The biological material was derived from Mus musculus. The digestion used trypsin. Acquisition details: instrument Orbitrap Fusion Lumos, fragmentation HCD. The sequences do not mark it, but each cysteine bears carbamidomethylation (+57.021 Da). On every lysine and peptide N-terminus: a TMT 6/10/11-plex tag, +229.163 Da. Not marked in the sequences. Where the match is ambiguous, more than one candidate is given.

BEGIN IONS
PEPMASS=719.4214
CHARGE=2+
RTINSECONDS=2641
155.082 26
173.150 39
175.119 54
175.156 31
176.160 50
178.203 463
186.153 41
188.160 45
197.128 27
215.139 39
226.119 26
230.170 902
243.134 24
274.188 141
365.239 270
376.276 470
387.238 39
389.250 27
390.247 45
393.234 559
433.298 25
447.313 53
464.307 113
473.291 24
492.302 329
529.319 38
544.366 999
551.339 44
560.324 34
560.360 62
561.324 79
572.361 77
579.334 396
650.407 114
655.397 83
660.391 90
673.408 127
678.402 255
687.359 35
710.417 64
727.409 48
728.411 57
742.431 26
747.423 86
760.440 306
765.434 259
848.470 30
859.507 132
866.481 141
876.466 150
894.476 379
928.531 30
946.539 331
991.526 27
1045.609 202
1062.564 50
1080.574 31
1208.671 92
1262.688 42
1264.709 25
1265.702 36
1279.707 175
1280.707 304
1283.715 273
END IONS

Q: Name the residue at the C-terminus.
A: K (lysine).

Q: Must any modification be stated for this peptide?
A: No, none.

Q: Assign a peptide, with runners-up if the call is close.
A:
- YVSVSEPAK: 0.99

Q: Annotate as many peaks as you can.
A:
tag ion: 230.170
a1: 365.239
y1: 376.276
b1: 393.234
y2: 447.313
a2: 464.307
b2: 492.302
y3: 544.366
a3: 551.339
b3-H2O: 561.324
b3: 579.334
a4: 650.407
y4-H2O: 655.397
b4-H2O: 660.391
y4: 673.408
b4: 678.402
parent-H2O++: 710.417
y5-H2O: 742.431
b5-H2O: 747.423
y5: 760.440
b5: 765.434
y6: 859.507
a6: 866.481
b6-H2O: 876.466
b6: 894.476
y7-H2O: 928.531
y7: 946.539
b7: 991.526
y8: 1045.609
b8: 1062.564

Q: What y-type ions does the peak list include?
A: y1, y2, y3, y4, y5, y6, y7 and y8.